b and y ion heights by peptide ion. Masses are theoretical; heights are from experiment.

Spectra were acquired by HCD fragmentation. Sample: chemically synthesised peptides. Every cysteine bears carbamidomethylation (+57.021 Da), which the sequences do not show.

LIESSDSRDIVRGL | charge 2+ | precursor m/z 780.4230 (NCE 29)
(189.123 2) [y2+]
(227.175 18) [b2+]
(345.224 5) [y3+]
(356.218 5) [b3+]
(414.756 1) [y7++]
(443.250 1) [b4+]
(444.293 6) [y4+]
(458.272 100) [y8++]
(515.786 4) [y9++]
(557.377 31) [y5+]
(558.780 1) [b10++]
(559.302 3) [y10++]
(602.818 44) [y11++]
(645.309 4) [b6+]
(667.339 7) [y12++]
(672.404 7) [y6+]
(686.365 34) [b12++]
(714.876 7) [b13++]
(723.881 88) [y13++]
(888.442 4) [b8+]
(915.537 6) [y8+]
(1003.469 22) [b9+]
(1116.553 4) [b10+]
(1117.596 2) [y10+]
(1215.622 5) [b11+]
(1333.671 1) [y12+]

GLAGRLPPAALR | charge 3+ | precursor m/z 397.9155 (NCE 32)
(171.113 8) [b2+]
(175.119 19) [y1+]
(264.169 2) [y5++]
(288.203 2) [y2+]
(312.695 7) [y6++]
(333.208 2) [b7++]
(359.240 4) [y3+]
(430.277 10) [y4+]
(455.272 11) [b5+]
(475.798 15) [y9++]
(509.314 1) [b11++]
(511.317 100) [y10++]
(527.330 32) [y5+]
(568.357 6) [b6+]
(624.383 22) [y6+]
(737.467 7) [y7+]

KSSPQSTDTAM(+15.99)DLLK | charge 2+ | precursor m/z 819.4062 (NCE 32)
(147.113 100) [y1+]
(216.134 28) [b2+]
(260.197 86) [y2+]
(303.166 77) [b3+]
(373.281 40) [y3+]
(488.308 20) [y4+]
(502.238 17) [b10++]
(528.278 25) [b5+]
(633.269 21) [b12++]
(706.380 22) [y6+]
(807.428 26) [y7+]
(831.384 35) [b8+]
(1003.469 30) [b10+]
(1110.535 23) [y10+]
(1335.646 20) [y12+]

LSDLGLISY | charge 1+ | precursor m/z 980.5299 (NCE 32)
(182.081 3) [y1+]
(201.123 17) [b2+]
(269.113 15) [y2+]
(316.150 43) [b3+]
(382.197 4) [y3+]
(429.234 13) [b4+]
(486.256 100) [b5+]
(495.281 1) [y4+]
(599.340 47) [b6+]
(665.387 1) [y6+]
(712.424 3) [b7+]
(799.456 1) [b8+]